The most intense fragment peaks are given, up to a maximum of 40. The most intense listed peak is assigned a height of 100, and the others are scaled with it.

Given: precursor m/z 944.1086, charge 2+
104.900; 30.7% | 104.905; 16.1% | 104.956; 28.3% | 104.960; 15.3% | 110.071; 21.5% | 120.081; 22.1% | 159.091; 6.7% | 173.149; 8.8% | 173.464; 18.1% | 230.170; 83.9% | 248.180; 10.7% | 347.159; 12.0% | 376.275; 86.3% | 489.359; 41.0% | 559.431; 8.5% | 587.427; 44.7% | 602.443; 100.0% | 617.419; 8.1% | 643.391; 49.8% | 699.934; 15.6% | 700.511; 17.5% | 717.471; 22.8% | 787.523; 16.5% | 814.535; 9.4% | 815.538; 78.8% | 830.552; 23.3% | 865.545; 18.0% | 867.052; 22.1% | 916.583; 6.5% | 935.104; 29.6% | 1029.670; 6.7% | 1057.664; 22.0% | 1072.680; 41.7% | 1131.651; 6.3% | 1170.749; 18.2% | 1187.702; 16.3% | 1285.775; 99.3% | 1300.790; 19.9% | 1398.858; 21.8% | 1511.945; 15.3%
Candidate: (tmt)-K(tmt)LDEILDILK(tmt) [0.99]
Modified residues: a TMT 6/10/11-plex tag on the N-terminus, a TMT 6/10/11-plex tag on K1 and a TMT 6/10/11-plex tag on K10
Chemical formula: C79[13C]12H158N15[15N]3O23
Mass error: -1.8 ppm
Explained intensity: 76%
Protein: proline--tRNA ligase (CTHT_0036140, G0S7A3)
Position in protein: 351-360
Peak assignments:
- whole tag, 230.170
- y(1), 376.275
- y(2), 489.359
- a(1), 559.431
- b(1), 587.427
- y(3), 602.443
- b(7)++, 643.391
- b(8)++, 699.934
- b(2), 700.511
- y(4), 717.471
- b(3), 815.538
- y(5), 830.552
- precursor-H2O++, 935.104
- a(5), 1029.670
- b(5), 1057.664
- y(7), 1072.680
- b(6), 1170.749
- y(8), 1187.702
- b(7), 1285.775
- y(9), 1300.790
- b(8), 1398.858
- b(9), 1511.945

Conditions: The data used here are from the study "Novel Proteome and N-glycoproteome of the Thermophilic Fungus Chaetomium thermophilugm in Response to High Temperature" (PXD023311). The sample comes from Thermochaetoides thermophila. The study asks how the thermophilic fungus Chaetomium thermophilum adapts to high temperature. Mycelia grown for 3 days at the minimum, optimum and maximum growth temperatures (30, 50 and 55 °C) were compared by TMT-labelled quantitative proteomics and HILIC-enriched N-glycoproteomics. Recorded for this sample: strain: CGMCC 3.17990; material: mycelium; medium: CCM medium; time: 3 days growth; temperature: 30, 50 and 55 °C mixed in one TMT set; fraction: 12. Proteolysis: trypsin. Run on Q Exactive Plus, fragmented with HCD.